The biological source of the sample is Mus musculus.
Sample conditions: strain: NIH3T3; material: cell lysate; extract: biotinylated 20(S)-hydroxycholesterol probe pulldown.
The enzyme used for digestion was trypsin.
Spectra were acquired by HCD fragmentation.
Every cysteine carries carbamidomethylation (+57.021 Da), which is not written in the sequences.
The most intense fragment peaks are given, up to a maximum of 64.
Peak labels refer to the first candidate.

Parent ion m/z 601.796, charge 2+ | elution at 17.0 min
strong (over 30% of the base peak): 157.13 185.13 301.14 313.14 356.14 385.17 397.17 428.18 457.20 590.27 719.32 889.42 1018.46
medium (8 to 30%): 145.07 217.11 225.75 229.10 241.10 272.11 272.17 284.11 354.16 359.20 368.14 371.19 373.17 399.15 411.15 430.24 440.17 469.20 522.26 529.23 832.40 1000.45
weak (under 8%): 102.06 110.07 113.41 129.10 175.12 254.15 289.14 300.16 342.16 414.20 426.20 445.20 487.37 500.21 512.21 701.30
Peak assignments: 175.12 [y1 +R], 272.17 [y2 +P], 359.20 [y3 +S], 430.24 [y4 +A], 590.27 [y5 +C], 719.32 [y6 +E], 832.40 [y7 +I], 889.42 [y8 +G], 1018.46 [y9 +E], 185.13 [b2 +AL], 371.19 [b4 +EG], 701.30 [y6-H2O], 1000.45 [y9-H2O], 157.13 [a2], 300.16 [LEG internal], 102.06 [Imm-E]
Top candidate: ALEGIECASPR, very strong
Mods: only the fixed ones
Calculated mass: 1201.5761 Da
Share of listed intensity explained: 45%
Cleavages seen: 9 of 10
Source protein: TM2 domain-containing protein 2 (Tm2d2, Q8R0I4)
Protein's organism: Mus musculus
Observed mass: 1201.577 Da
Order not fixed by the main ion series: A1-L2